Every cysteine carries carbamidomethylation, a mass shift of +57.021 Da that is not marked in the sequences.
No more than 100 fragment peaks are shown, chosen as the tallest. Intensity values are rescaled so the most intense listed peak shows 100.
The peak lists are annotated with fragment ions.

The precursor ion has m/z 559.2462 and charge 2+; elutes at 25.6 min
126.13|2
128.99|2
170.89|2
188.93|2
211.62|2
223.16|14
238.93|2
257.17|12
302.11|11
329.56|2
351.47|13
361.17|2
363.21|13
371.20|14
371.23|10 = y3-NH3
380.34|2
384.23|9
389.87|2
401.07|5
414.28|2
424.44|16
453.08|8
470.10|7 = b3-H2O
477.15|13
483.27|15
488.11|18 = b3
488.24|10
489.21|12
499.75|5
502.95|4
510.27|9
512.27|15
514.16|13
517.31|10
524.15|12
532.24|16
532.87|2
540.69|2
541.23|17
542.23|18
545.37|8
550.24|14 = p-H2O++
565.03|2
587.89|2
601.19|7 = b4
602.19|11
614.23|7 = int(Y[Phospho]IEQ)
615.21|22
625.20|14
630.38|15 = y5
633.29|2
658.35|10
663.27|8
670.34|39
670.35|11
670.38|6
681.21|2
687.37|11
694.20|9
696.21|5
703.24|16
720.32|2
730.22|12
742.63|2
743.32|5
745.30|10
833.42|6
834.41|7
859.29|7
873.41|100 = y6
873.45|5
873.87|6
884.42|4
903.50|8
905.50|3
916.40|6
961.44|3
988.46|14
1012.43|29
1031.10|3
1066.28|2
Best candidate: DEY[Phospho]IEQLK
Probability: 98%
Modified residues: phosphorylation on Y3 | Calculated mass: 1116.4740 Da | Share of listed intensity explained: 22% | Bond coverage: 3 of 7 | From protein: Cytoskeleton-associated protein 5 (CKAP5, Q14008) | Location: 1190-1197 | Residues the ladder does not order: D1-E2, E5-K8

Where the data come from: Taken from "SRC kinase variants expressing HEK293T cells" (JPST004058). Taxon: Homo sapiens. Sample conditions: strain: HEK293T; material: cell lysate; extract: TiO2 phosphopeptide enrichment. Proteolysis: trypsin.